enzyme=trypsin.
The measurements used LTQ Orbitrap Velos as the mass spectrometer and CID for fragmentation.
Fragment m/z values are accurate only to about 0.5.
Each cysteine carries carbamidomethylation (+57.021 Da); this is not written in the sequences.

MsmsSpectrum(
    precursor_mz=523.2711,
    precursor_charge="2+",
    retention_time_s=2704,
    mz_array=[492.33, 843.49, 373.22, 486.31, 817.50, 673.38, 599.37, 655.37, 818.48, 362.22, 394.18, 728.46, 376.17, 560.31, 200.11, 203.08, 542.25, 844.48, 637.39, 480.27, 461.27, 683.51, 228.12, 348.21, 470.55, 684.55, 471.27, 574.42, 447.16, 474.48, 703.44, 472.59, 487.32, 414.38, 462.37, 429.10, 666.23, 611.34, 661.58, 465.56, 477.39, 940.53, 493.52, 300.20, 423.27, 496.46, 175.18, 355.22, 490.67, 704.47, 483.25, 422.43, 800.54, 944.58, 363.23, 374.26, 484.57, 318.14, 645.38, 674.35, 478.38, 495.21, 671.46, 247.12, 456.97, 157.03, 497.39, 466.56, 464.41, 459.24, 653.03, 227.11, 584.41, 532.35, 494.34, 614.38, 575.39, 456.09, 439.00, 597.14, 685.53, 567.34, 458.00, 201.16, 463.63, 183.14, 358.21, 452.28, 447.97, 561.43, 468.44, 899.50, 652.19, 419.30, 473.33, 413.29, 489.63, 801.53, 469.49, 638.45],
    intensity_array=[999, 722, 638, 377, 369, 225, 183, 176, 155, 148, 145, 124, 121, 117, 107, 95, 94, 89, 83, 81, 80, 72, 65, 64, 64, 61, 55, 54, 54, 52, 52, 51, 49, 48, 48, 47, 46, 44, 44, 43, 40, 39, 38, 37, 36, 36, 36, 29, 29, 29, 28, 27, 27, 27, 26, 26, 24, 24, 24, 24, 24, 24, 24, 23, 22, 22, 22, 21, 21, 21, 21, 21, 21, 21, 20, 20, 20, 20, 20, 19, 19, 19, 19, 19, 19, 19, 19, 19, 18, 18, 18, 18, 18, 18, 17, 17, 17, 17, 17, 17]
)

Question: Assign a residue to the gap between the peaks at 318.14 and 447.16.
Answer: A residue mass of 129.04, that of glutamate (E), matches the observed gap of 129.02.

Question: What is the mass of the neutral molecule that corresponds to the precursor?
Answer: 1044.528 Da, calculated as (m/z − 1.00728) × 2.

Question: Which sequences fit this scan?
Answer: TTDELLPEK
Assignment confidence: probable, 90%
Close rivals: none found

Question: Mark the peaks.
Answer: [(175.18, "a2"), (203.08, "b2"), (318.14, "b3"), (355.22, "y3-H2O"), (373.22, "y3"), (374.26, "y3 13C"), (429.10, "b4-H2O"), (447.16, "b4"), (447.97, "b4 13C"), (486.31, "y4"), (487.32, "y4 13C"), (542.25, "b5-H2O"), (560.31, "b5"), (561.43, "b5 13C"), (599.37, "y5"), (645.38, "a6"), (655.37, "b6-H2O"), (673.38, "b6"), (674.35, "b6 13C"), (728.46, "y6"), (843.49, "y7"), (844.48, "y7 13C"), (899.50, "b8"), (944.58, "y8")]

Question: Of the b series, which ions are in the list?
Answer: b2, b3, b4, b5, b6 and b8.

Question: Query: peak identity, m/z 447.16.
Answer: The peak at m/z 447.16 is assigned to b4, which represents the first 4 residues (TTDE), charge 1+.

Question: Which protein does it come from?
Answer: Isoleucine--tRNA ligase (ileS, Q602B7, Mesomycoplasma hyopneumoniae), residues 498 to 506.